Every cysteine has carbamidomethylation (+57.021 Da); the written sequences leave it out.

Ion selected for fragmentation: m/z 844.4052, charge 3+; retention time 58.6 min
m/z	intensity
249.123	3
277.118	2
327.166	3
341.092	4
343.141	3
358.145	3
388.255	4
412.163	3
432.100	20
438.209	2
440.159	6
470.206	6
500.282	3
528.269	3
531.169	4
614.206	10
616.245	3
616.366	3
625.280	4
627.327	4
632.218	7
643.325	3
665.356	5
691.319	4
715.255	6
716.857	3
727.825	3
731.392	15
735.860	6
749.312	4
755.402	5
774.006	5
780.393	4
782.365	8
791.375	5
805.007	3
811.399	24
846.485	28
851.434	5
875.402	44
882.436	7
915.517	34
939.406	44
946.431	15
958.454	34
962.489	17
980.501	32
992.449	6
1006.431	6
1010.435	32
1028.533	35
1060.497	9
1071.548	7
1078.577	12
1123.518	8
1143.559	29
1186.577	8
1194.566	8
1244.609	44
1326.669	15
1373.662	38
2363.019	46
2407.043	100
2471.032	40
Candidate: FENQNYAGVTTNNYALDEVVAAK
ID confidence: 0.90
Modified residues: none; Monoisotopic mass: 2530.1976 Da; Precursor mass error: -1.5 ppm; Share of listed intensity explained: 9%; Bonds covered: 6 of 22; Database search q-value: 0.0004; Protein match: Photosystem I reaction center subunit IV, chloroplastic (PSAE, P12352); Protein's organism: Chlamydomonas reinhardtii; Residues the ladder does not order: F1-E2, N3-N13, A15-L16, E18-V19, V20-K23
Explained peaks:
* 388.255 = y4
* 616.366 = y6
* 731.392 = y7
* 915.517 = y9
* 1078.577 = y10
* 277.118 = b2
* 1006.431 = b9-NH3
* 249.123 = a2

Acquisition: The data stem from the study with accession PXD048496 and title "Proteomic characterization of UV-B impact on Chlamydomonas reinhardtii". Species of origin: Chlamydomonas reinhardtii. Conditions of this sample: material: cells, membrane-enriched pellet; treatment: control (UV-B blocked); time: 16 h; medium: High Salt Medium. Proteins were digested with trypsin. Acquisition instrument: Q Exactive HF.